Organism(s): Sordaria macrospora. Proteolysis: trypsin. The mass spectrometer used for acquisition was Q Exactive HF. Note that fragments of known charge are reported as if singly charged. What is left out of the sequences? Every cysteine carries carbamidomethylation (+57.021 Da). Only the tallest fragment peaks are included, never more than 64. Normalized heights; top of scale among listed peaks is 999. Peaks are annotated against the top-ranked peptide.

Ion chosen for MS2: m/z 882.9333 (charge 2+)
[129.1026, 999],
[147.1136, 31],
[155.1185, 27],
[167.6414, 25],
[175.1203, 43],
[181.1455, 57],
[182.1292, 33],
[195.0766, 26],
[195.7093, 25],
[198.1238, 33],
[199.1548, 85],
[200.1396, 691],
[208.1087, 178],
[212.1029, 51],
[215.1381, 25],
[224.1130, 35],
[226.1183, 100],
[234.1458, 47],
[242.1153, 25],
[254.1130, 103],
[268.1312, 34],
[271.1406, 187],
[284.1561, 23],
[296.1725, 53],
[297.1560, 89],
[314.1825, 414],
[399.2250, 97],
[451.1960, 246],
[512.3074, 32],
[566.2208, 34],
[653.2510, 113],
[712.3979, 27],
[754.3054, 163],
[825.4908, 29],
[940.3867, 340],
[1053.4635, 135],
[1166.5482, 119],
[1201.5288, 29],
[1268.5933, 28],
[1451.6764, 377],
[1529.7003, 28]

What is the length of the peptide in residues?
The peptide is 16 residues long.

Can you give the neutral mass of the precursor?
1763.852 Da [(m/z − 1.00728) × 2].

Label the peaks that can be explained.
129.1026 [y1-H2O]; 147.1136 [y1]; 182.1292 [b2-H2O]; 200.1396 [b2]; 212.1029 [int. NP]; 215.1381 [int. TL]; 234.1458 [y2]; 296.1725 [b3-H2O]; 297.1560 [b3-NH3]; 314.1825 [b3]; 399.2250 [int. PSTL]; 451.1960 [y4]; 512.3074 [int. PSTLI]; 566.2208 [y5]; 653.2510 [y6]; 712.3979 [b7]; 754.3054 [y7]; 825.4908 [b8]; 940.3867 [y8]; 1053.4635 [y9]; 1166.5482 [y10]; 1451.6764 [y13]

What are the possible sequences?
AKNPSTLIWTSDGCSK
Estimated probability: 0.99